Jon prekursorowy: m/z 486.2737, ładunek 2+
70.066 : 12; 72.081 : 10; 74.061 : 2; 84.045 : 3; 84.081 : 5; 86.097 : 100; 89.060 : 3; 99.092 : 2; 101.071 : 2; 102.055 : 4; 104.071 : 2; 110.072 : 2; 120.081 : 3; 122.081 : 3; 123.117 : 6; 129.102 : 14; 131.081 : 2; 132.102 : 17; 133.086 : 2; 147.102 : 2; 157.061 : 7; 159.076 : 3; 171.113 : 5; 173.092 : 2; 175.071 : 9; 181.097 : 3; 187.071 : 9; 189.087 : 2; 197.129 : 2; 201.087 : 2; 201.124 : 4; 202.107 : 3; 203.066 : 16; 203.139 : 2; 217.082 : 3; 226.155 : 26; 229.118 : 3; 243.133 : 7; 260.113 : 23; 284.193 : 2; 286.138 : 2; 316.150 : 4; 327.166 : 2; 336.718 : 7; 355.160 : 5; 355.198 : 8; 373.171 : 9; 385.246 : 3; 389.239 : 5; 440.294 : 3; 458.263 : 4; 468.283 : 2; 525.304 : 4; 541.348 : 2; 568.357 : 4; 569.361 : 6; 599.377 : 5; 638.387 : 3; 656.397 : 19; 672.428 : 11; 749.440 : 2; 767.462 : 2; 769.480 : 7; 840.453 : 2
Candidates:
1. SDLGLPKEL	secure
PTMs: none
Theoretical neutral mass: 970.5335 Da
Error: -0.7 ppm
Explained intensity: 63%
Backbone bonds with an ion: 5 of 8
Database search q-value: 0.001
Identified fragments: y1 +L at 132.102, y3 +KE at 389.239, y5 +LP at 599.377, y6 +G at 656.397, y7 +L at 769.480, y7²⁺ at 385.246, b2 +SD at 203.066, b3 +L at 316.150, b4 +G at 373.171, b8 at 840.453, y2-H2O at 243.133, y4-H2O at 468.283, y6-H2O at 638.387, b4-H2O at 355.160, a2 at 175.071, int LG at 171.113, int DL-CO at 201.124, int PK at 226.155, int DL at 229.118, int DLG at 286.138, int PKE at 355.198, imm. P at 70.066, imm. E-H2O at 84.045, imm. K-NH3 at 84.081, imm. L/I at 86.097, imm. E at 102.055

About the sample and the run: The sample was taken from Homo sapiens. Sample conditions: strain: HMy2.C1R transfected with HLA-B*40:02; material: B lymphoblastoid cells; extract: HLA class I-bound peptides (W6/32 immunoaffinity, acid elution). There was no protease digestion in this experiment. Recorded with HCD fragmentation (instrument: Q Exactive).